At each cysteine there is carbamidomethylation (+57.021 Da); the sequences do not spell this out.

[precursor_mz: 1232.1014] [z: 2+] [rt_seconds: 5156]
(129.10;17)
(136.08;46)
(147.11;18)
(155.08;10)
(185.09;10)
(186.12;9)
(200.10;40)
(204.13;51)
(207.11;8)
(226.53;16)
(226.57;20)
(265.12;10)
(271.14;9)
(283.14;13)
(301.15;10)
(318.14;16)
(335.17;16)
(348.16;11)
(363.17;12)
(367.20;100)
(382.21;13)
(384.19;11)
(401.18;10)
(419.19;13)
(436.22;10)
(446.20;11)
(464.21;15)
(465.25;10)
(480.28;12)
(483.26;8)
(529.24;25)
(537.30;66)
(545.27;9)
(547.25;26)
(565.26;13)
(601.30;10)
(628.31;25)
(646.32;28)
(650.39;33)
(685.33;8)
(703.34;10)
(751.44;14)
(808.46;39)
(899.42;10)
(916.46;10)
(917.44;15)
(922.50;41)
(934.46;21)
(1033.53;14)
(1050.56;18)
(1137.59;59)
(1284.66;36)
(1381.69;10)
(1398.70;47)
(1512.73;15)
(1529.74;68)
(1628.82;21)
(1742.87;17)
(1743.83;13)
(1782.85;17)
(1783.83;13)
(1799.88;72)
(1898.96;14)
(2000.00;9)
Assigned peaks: 147.11 y1 +K, 204.13 y2 +G, 367.20 y3 +Y, 480.28 y4 +I, 537.30 y5 +G, 650.39 y6 +L, 751.44 y7 +T, 808.46 y8 +G, 922.50 y9 +N, 1050.56 y10 +Q, 1137.59 y11 +S, 1284.66 y12 +F, 1398.70 y13 +N, 1529.74 y14 +M, 1628.82 y15 +V, 1742.87 y16 +N, 1799.88 y17 +G, 1898.96 y18 +V, 2000.00 y19 +T, 200.10 b3 +GAA, 363.17 b4 +Y, 464.21 b5 +T, 565.26 b6 +T, 934.46 b10, 129.10 y1-H2O, 186.12 y2-H2O, 1033.53 y10-NH3, 1381.69 y13-NH3, 1512.73 y14-NH3, 1782.85 y17-NH3, 446.20 b5-H2O, 547.25 b6-H2O, 646.32 b7-H2O, 703.34 b8-H2O, 916.46 b10-H2O, 917.44 b10-NH3, 335.17 a4, 436.22 a5, 265.12 internal-YT, 271.14 internal-VGN, 401.18 internal-QNGT, 136.08 Y immonium
Suggested sequence: GAAYTTVGNVMNFSQNGTLGIYGK (very high)
Modified residues: none | Molecular formula: C108H167N29O35S | Monoisotopic mass: 2462.1900 Da | Matched intensity: 80% | Bonds covered: 21 of 23 | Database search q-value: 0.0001 | From protein: Outer membrane protein beta-barrel domain-containing protein (Ferpe_0628, H9UB64) | Organism: Fervidobacterium pennivorans | Measured neutral mass: 2462.188 Da

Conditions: The sample is from Fervidobacterium pennivorans DSM 9078. Sample conditions: strain: DSM 9078; genome: CP003260. The digest was prepared with trypsin. Which instrument? Orbitrap Exploris 480.